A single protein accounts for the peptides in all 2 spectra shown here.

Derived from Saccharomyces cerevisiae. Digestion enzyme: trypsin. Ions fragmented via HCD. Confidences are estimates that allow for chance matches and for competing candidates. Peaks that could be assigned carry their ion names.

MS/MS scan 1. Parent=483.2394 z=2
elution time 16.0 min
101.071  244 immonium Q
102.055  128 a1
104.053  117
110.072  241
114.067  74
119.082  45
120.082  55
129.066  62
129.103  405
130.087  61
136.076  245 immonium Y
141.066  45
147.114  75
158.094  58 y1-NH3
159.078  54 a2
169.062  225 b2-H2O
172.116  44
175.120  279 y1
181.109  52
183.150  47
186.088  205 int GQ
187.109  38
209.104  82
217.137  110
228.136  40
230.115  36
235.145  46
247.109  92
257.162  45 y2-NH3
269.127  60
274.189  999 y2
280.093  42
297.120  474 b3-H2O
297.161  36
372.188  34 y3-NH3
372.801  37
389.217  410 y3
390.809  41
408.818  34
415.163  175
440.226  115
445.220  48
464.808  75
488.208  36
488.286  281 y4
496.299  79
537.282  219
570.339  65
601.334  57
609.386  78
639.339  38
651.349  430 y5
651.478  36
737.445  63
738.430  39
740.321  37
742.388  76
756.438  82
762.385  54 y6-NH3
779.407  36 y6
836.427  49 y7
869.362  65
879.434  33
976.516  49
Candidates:
1) EGQYVDVR: firm

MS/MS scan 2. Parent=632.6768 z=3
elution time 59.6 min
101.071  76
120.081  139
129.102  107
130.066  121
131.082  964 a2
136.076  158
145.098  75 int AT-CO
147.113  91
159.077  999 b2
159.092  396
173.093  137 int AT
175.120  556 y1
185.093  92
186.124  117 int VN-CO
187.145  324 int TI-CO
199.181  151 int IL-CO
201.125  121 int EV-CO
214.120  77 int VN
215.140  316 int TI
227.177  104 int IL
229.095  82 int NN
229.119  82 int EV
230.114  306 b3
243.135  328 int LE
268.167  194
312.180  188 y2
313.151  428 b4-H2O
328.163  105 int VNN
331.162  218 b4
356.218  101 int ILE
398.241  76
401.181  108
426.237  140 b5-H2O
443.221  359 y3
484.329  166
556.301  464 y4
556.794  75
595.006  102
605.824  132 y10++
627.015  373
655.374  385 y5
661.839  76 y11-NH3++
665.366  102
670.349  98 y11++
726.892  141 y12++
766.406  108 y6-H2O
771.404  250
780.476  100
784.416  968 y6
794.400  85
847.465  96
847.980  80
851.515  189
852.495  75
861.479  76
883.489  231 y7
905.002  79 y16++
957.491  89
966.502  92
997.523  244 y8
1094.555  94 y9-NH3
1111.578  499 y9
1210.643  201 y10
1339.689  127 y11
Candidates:
1) SAATILEVNNVEVIMHR: firm

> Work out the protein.
Large ribosomal subunit protein uL3m (MRPL9, P31334).

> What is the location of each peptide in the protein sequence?
SAATILEVNNVEVIMHR (80-96), EGQYVDVR (162-169).

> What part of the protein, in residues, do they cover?
Coverage: 25 of 269 residues, 9%.